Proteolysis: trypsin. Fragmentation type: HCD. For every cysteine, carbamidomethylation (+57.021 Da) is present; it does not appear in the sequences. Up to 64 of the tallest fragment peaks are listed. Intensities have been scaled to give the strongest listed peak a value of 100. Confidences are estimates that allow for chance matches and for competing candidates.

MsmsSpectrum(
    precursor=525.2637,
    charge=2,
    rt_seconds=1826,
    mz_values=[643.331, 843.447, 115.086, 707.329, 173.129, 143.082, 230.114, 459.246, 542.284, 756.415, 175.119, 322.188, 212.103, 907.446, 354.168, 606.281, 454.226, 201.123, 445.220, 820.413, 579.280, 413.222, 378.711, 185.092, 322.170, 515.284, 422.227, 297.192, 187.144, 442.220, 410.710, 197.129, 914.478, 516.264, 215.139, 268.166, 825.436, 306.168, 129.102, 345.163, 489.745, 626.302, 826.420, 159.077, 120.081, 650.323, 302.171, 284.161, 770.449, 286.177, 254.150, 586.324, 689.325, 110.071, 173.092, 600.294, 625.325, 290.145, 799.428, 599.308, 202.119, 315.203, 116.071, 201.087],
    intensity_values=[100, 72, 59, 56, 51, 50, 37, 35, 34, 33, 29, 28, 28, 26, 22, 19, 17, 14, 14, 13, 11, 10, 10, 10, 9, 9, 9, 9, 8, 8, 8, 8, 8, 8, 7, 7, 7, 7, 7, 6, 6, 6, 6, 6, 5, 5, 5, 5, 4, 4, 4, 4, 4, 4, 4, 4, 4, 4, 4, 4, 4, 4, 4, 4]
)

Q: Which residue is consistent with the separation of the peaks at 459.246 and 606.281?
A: It works out to 147.035, which fits methionine (M) with oxidation (residue mass 147.035).

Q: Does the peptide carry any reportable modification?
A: Yes - oxidation on M6.

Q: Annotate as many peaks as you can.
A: 175.12 y1 +R, 322.19 y2 +F, 459.25 y3 +H, 606.28 y4 +M[Oxidation], 707.33 y5 +T, 354.17 y5^2+, 820.41 y6 +L, 410.71 y6^2+, 907.45 y7 +S, 454.23 y7^2+, 489.75 y8^2+ +A, 143.08 b2 +AA, 230.11 b3 +S, 442.22 y3-NH3, 542.28 y4-CH4SO, 643.33 y5-CH4SO, 689.33 y5-H2O, 322.17 y5-CH4SO^2+, 345.16 y5-H2O^2+, 756.42 y6-CH4SO, 378.71 y6-CH4SO^2+, 843.45 y7-CH4SO, 422.23 y7-CH4SO^2+, 445.22 y7-H2O^2+, 914.48 y8-CH4SO, 212.10 b3-H2O, 115.09 a2, 202.12 a3, 516.26 precursor-H2O^2+, 159.08 int AS, 173.13 int SL-CO, 187.14 int LT-CO, 197.13 int LT-H2O, 201.12 int SL, 215.14 int LT, 284.16 int SLT-H2O, 302.17 int SLT, 110.07 imm. H, 120.08 imm. F

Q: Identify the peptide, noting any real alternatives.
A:
1. AASLTM[Oxidation]HFR (almost certain)

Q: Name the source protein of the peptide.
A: Synemin (SYNM, O15061), residues 159 to 167.